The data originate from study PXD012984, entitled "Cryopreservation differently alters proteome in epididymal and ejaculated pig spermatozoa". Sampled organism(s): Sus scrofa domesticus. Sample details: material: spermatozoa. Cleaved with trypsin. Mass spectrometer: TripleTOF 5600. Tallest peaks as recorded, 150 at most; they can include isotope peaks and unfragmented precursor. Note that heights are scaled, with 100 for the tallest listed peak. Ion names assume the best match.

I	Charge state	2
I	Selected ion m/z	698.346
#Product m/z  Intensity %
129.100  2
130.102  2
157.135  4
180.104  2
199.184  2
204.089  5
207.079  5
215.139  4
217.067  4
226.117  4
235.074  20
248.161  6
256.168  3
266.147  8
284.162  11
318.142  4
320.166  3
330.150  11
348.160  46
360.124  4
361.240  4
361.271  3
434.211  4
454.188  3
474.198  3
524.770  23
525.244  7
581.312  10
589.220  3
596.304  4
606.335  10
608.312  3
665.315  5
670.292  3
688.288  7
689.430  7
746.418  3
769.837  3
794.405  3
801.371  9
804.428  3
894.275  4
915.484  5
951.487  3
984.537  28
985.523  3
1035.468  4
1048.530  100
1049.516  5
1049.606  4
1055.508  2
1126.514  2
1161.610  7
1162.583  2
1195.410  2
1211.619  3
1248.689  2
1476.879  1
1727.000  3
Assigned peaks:
207.079,a2
215.139,internal IT
217.067,b2-H2O
235.074,b2
248.161,y2
284.162,b3-CH4SO
320.166,a3
330.150,b3-H2O
348.160,b3
360.124,internal PM[Oxidation]D
361.240,y3
524.770,y10++
581.312,y11++
689.430,y7
951.487,y9
984.537,y10-CH4SO
1035.468,b10
1048.530,y10
1161.610,y11
Proposed peptide: M[Oxidation]SIPM[Oxidation]DGTAVITK (firm)
Elemental formula: C58H102N14O21S2; Theoretical neutral mass: 1394.6785 Da; Matched intensity: 67%; Source protein: Calicin (CCIN, F1ST87); Species: Sus scrofa; Measured neutral mass: 1394.677 Da